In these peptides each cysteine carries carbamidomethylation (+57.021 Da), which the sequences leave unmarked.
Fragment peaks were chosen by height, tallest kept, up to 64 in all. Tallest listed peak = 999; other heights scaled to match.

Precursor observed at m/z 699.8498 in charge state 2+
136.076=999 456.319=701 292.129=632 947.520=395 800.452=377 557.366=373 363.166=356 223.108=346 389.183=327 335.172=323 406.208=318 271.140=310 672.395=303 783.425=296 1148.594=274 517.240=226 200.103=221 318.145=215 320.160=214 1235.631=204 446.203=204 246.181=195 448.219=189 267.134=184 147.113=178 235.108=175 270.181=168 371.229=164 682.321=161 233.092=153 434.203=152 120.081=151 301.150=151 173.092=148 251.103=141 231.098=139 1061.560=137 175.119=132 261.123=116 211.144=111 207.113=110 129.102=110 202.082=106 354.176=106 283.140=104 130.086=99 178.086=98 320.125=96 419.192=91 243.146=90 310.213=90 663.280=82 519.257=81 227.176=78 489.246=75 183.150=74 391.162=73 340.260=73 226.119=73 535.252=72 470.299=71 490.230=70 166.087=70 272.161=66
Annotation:
120.081	imm F
129.102	y1-18
130.086	y1-17
136.076	imm Y
147.113	y1
183.150	internal PI-28
202.082	internal SN
211.144	internal PI
223.108	a2
233.092	b2-18
246.181	y2
251.103	b2
310.213	internal PIV
320.125	b3-18
391.162	internal FQD
456.319	y4
557.366	y5
672.395	y6
783.425	y7-17
800.452	y7
947.520	y8
1061.560	y9
1148.594	y10
1235.631	y11
Proposed peptide: YSSNFQDTPIVK, probability 99%
Calculated monoisotopic mass: 1397.6827 Da; Error: +1.7 ppm; Bonds covered: 10 of 11; Source protein: Chromate transport protein (FUT82_13925, A0A0B7GYI3); Protein positions: 96-107; Order taken from the database: P9-I10

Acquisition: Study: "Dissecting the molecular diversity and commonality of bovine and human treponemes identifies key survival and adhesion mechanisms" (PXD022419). Experimental condition: organism: Treponema phagedenis; material: cell pellet. The proteins were cleaved with trypsin. Instrument used: Q Exactive.